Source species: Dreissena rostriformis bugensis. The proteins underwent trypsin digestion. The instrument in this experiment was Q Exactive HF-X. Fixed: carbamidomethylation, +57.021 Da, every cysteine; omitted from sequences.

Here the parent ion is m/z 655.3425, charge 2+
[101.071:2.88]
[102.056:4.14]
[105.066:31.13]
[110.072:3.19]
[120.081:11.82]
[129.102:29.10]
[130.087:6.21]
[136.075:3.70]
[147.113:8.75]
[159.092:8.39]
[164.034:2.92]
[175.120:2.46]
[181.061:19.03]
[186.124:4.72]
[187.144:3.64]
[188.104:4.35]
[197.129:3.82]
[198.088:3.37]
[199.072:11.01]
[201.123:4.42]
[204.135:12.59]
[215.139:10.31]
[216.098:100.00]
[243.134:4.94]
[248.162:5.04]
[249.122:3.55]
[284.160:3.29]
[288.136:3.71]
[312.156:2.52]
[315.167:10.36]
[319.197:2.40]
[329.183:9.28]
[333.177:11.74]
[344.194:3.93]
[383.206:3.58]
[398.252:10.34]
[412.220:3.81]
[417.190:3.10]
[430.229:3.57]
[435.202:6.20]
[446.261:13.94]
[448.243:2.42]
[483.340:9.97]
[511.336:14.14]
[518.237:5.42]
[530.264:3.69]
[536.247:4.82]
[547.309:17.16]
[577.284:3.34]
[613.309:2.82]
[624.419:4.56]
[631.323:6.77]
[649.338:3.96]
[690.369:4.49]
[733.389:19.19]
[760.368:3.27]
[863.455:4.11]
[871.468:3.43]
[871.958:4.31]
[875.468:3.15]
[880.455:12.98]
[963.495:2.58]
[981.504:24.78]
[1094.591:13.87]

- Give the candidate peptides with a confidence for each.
    SQITFWTLEGK [0.99]

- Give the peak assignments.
  101.071 Imm-Q, 102.056 Imm-E, 120.081 Imm-F, 129.102 y1-H2O, 130.087 y1-NH3, 147.113 y1, 159.092 Imm-W, 186.124 y2-H2O, 187.144 int(IT-CO), 188.104 a2, 197.129 int(IT-H2O), 198.088 b2-H2O, 199.072 b2-NH3, 204.135 y2, 215.139 int(IT), 216.098 b2, 243.134 int(LE), 249.122 int(TF), 288.136 int(WT), 312.156 b3-NH3, 315.167 y3-H2O, 329.183 b3, 333.177 y3, 412.220 b4-H2O, 417.190 int(TFW-H2O), 430.229 b4, 435.202 int(TFW), 446.261 y4, 530.264 int(WTLE), 536.247 int(TFWT), 547.309 y5, 733.389 y6, 880.455 y7, 963.495 y8-H2O, 981.504 y8, 1094.591 y9

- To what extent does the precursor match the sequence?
  m/z calculated: 655.3430. Resulting error: -0.7 ppm.

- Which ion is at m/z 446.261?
  You are looking at y4 at m/z 446.261, which corresponds to the last 4 residues (LEGK), charge 1+.

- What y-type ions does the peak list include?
  y1, y2, y3, y4, y5, y6, y7, y8 and y9.

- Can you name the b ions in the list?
  b2, b3 and b4.